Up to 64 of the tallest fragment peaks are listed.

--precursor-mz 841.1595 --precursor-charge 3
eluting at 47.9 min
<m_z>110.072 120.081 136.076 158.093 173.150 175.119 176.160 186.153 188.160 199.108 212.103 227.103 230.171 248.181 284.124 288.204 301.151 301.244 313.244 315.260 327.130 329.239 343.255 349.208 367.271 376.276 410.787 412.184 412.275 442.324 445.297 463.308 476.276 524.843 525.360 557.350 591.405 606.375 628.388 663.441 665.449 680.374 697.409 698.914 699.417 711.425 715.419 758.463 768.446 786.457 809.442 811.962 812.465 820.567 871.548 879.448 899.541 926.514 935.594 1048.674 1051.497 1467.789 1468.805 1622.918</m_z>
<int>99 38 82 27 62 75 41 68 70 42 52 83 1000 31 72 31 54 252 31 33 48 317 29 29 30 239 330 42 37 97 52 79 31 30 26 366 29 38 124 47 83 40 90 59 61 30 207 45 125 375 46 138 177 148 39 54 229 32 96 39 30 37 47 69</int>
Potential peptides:
1. (tmt)-VLN(deam)ASAIPEGQYIDSK(tmt)K(tmt) - 0.99
Error: +6.3 ppm
Intensity explained: 78%
Cleavages seen: 14 of 16
From protein: Myosin-2 (Myh2, G3UW82)
Species: Mus musculus
Precursor neutral mass: 2520.457 Da
Marked peaks: 136.08 Imm-Y, 199.11 int. PE-CO, 227.10 int. PE, 230.17 intact tag, 284.12 int. PEG, 301.24 a1, 329.24 b1, 367.27 y2(2+), 376.28 y1, 410.79 y3(2+), 412.18 int. PEGQ, 442.32 b2, 445.30 int. SK(tmt), 524.84 y5(2+), 557.35 b3, 606.38 y6(2+), 628.39 b4, 697.41 b5-H2O, 698.91 y8(2+), 699.42 y8(2+) 13C, 715.42 b5, 758.46 a6, 768.45 b6-H2O, 786.46 b6, 811.96 y10(2+), 812.47 y10(2+) 13C, 820.57 y3, 871.55 a7, 899.54 b7, 935.59 y4, 1048.67 y5, 1622.92 y10

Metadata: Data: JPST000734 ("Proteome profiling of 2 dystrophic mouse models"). Sample origin: Mus musculus. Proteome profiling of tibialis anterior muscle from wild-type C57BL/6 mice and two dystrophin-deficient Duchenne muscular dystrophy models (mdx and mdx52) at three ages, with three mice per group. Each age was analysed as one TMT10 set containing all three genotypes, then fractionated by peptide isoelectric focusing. Conditions of this sample: strain: C57BL/6 background; material: tibialis anterior muscle; health: mixed: healthy and Duchenne muscular dystrophy models; multiplexed genotypes: wild type, mdx, mdx52 (3 mice each); fraction: IEF fraction 49. Digest: trypsin. Instrument and fragmentation method: Q Exactive, HCD.